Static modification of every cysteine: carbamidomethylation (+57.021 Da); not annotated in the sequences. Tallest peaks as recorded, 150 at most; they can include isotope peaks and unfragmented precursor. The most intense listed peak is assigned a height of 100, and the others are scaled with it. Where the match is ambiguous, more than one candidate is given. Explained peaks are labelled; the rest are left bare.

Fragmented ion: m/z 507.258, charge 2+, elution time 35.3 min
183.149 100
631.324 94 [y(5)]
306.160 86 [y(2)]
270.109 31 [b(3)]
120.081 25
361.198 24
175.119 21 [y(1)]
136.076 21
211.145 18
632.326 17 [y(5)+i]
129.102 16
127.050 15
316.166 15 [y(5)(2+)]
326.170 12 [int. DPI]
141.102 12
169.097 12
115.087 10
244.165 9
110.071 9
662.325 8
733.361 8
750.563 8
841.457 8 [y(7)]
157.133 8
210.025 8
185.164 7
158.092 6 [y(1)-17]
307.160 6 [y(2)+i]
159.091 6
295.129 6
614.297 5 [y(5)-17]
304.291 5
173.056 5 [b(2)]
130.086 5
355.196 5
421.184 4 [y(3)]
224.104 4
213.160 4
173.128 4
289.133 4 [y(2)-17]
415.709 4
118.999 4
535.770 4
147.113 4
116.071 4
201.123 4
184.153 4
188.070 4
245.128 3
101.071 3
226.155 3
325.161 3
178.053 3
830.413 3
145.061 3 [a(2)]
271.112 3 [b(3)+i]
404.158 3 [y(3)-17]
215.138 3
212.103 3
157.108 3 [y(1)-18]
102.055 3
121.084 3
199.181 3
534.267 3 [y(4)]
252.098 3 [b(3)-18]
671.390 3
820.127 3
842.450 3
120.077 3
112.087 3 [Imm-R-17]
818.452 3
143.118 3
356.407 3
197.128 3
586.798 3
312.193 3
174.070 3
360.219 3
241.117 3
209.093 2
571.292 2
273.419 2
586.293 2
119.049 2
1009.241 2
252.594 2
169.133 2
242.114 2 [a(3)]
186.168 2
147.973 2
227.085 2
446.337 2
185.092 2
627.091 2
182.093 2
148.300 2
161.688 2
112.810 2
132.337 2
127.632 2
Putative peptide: GDPIPLDMR
Estimated confidence: near certain, 99%
Theoretical neutral mass: 1012.5012 Da | Matched intensity: 40% | Residues the ladder does not order: G1-D2

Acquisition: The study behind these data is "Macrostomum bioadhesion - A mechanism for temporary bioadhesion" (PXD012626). Sample species: Macrostomum lignano. Sample conditions: strain: DV1. Protease used: trypsin. MS/MS on Q Exactive, fragmentation by HCD.